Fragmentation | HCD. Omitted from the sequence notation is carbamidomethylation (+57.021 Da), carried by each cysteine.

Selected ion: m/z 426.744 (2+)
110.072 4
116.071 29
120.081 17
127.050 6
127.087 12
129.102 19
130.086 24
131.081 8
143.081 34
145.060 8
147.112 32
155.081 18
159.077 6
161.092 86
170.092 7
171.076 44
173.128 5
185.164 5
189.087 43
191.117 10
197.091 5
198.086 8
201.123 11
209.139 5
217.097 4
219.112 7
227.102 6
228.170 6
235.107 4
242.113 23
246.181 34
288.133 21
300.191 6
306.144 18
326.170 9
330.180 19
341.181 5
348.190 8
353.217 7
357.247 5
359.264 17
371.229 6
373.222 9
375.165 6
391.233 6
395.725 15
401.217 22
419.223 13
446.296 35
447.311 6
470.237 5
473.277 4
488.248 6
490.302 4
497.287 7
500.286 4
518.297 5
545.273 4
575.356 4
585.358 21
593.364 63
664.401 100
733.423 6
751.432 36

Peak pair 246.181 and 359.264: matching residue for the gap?
They sit 113.083 apart, and that matches leucine or isoleucine (L/I) (residue mass 113.084).

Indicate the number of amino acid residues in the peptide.
8 amino acid residues.

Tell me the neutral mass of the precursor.
851.473 Da. Working: subtract the proton mass 1.00728 from the m/z, then multiply by 2.

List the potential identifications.
TSAFSLVK
Confidence: confident
Not ruled out: n/a

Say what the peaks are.
120.081 F immonium
129.102 y1-H2O
130.086 y1-NH3
131.081 int(SA-CO)
147.112 y1
159.077 int(SA)
161.092 a2
171.076 b2-H2O
173.128 int(SL-CO)
189.087 b2
191.117 int(AF-CO)
201.123 int(SL)
217.097 int(FS-H2O)
219.112 int(AF)
228.170 y2-H2O
235.107 int(FS)
242.113 b3-H2O
246.181 y2
288.133 int(SAF-H2O)
300.191 int(SLV)
306.144 int(SAF)
330.180 int(FSL-H2O)
348.190 int(FSL)
359.264 y3
446.296 y4
575.356 y5-H2O
593.364 y5
664.401 y6
733.423 y7-H2O
751.432 y7

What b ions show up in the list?
b2.